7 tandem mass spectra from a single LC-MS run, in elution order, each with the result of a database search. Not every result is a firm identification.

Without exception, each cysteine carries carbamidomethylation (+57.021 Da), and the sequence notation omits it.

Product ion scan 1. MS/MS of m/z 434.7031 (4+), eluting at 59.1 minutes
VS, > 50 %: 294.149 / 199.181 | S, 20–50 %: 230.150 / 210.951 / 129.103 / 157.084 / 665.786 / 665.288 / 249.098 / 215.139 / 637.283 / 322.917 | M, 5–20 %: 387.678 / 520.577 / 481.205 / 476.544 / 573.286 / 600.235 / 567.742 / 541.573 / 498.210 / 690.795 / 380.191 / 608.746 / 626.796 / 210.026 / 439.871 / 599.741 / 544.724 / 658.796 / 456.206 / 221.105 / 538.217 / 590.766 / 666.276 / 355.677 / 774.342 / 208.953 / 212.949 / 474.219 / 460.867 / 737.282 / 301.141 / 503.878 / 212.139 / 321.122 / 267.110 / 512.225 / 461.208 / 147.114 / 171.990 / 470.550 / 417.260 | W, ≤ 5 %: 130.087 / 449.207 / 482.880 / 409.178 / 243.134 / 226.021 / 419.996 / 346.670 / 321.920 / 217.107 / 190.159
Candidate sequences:
1. IIEHM(+15.99)NAHHVEDM(+15.99)K	99%
Formula: C72H114N22O24S2; Error: +0.9 ppm; Intensity explained: 49%; Cleavages seen: 10 of 13; Measured neutral mass: 1734.783 Da; Order taken from the database: H4-A7
Peak assignments: y1-H2O (129.103), y1-NH3 (130.087), y1 (147.114), a2 (199.181), y2-CH4SO (230.150), y2 (294.149), y6-CH4SO++ (355.677), internal IEH (380.191), y6++ (387.678), y3 (409.178), y7++ (456.206), y11+++ (460.867), y4-CH4SO (474.219), internal HVED (481.205), y12+++ (503.878), y4 (538.217), y13+++ (541.573), y5-CH4SO (573.286), y5 (637.283), y11-CH4SO++ (658.796), y11++ (690.795), y6 (774.342)

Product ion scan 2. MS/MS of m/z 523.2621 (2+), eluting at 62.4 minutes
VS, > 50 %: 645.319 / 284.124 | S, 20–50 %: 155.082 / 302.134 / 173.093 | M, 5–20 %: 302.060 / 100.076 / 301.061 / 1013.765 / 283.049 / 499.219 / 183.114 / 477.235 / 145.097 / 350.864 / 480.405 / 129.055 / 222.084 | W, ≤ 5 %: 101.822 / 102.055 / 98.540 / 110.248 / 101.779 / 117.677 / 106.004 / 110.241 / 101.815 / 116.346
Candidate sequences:
1. ATEVPASNEK	90%
Formula: C43H72N12O18; Error: +0.9 ppm; Intensity explained: 69%; Cleavages seen: 4 of 9; Measured neutral mass: 1044.510 Da; Order taken from the database: A1-T2, P5-A6, S7-K10
Peak assignments: imm E (102.055), a2 (145.097), b2-H2O (155.082), b2 (173.093), b3-H2O (284.124), b3 (302.134), y4 (477.235), y6 (645.319)

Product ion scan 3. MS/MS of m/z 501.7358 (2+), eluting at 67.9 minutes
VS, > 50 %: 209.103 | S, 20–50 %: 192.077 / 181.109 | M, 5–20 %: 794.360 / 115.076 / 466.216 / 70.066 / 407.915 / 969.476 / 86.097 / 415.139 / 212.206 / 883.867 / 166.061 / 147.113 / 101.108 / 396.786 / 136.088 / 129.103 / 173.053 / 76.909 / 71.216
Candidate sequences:
1. AHADFENAK	90%
Formula: C43H63N13O15; Error: +0.4 ppm; Intensity explained: 53%; Cleavages seen: 3 of 8; Measured neutral mass: 1001.457 Da; Order taken from the database: A3-A8
Peak assignments: imm K (101.108), y1-H2O (129.103), y1 (147.113), a2 (181.109), b2 (209.103), y8++ (466.216), y7 (794.360)

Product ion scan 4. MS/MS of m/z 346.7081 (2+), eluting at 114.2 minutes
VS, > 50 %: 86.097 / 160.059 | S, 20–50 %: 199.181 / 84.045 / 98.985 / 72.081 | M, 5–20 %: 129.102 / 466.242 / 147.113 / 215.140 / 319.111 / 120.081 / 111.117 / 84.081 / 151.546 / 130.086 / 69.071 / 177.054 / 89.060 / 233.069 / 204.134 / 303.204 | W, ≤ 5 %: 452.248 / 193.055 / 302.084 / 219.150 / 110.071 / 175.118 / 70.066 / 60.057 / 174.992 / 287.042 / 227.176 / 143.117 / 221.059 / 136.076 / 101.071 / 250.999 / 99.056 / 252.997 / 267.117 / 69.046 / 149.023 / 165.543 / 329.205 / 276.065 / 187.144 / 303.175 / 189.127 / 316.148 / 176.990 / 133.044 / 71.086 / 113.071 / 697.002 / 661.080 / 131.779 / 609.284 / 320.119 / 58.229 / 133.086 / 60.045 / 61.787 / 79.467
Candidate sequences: not identified
Measured neutral mass: 691.402 Da

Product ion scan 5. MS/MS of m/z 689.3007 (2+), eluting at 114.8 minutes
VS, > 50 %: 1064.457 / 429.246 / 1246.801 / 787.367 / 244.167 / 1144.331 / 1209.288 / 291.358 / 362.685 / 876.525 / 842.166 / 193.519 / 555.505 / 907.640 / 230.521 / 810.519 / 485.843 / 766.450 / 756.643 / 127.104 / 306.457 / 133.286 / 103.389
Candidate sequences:
1. NSLEM(+15.99)DAENNPK	60%
2. another sequence or form	40%
Measured neutral mass: 1376.587 Da
Peak assignments: y2 (244.167), y7 (787.367)

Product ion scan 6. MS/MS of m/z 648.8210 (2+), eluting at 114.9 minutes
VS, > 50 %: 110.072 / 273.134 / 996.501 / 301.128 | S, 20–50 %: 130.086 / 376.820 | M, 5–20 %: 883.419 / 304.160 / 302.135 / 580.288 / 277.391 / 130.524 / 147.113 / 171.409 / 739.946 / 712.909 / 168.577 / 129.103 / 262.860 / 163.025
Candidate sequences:
1. HYLAHEIEER	90%
Formula: C57H85N17O18; Error: +1.2 ppm; Intensity explained: 62%; Cleavages seen: 4 of 9; Measured neutral mass: 1295.627 Da; Order taken from the database: A4-E8, E9-R10
Peak assignments: imm H (110.072), a2 (273.134), b2 (301.128), y2 (304.160), y9++ (580.288), y7 (883.419), y8 (996.501)

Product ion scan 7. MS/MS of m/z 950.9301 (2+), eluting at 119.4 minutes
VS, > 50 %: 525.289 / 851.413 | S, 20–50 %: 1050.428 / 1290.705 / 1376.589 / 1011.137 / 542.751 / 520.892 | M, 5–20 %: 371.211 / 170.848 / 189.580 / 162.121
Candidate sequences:
1. KGEYQFCHPNDHVNR	60%
2. another sequence or form	40%
Measured neutral mass: 1899.846 Da
Peak assignments: y3-NH3 (371.211), y4 (525.289), y7 (851.413), b8 (1050.428), b11 (1376.589)

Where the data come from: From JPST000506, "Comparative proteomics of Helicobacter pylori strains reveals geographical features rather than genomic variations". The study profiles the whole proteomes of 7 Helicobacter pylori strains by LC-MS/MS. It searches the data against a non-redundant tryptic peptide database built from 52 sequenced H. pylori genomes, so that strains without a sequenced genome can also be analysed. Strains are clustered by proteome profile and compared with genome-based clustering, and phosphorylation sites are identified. Sample conditions: organism: Helicobacter pylori. Protein digestion was performed with trypsin.